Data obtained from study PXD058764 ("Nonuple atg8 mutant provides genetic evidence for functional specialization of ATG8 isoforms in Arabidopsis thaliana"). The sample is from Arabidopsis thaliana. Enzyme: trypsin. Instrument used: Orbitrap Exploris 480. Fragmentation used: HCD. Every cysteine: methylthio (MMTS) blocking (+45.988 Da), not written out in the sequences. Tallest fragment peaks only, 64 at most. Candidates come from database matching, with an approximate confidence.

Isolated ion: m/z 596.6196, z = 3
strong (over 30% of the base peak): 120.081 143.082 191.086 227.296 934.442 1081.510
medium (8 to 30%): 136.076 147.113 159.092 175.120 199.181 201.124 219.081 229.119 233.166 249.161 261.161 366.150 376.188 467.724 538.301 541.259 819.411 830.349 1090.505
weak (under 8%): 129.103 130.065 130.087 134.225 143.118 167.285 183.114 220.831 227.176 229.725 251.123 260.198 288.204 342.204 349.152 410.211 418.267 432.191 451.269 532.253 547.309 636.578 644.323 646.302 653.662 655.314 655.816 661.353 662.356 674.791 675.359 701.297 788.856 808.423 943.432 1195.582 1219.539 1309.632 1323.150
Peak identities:
120.08,immonium F
136.08,immonium Y
175.12,y(1)
191.09,a(2)
201.12,internal-LD-CO
219.08,b(2)
229.12,internal-LD
233.17,internal-FL-CO
261.16,internal-FL
288.20,y(2)
342.20,internal-LDL
366.15,b(3)
376.19,internal-FLD
410.21,y(7)^2
451.27,y(3)
467.72,y(8)^2
532.25,y(9)-H2O^2
538.30,y(4)
541.26,y(9)^2
655.31,y(11)^2
655.82,y(11)^2 iso1
675.36,y(5)
819.41,y(7)
934.44,y(8)
1081.51,y(9)
1309.63,y(11)
Best candidate: SMFLDLFS(+27.99)GSHSYLR
Confidence in the match: probable
Mods: formylation on S8; Molecular formula: C81H118N20O24S; Error: +1.2 ppm; Intensity explained: 65%; Measured neutral mass: 1786.837 Da; Order not fixed by the main ion series: S1-M2, D5-L6, G9-S10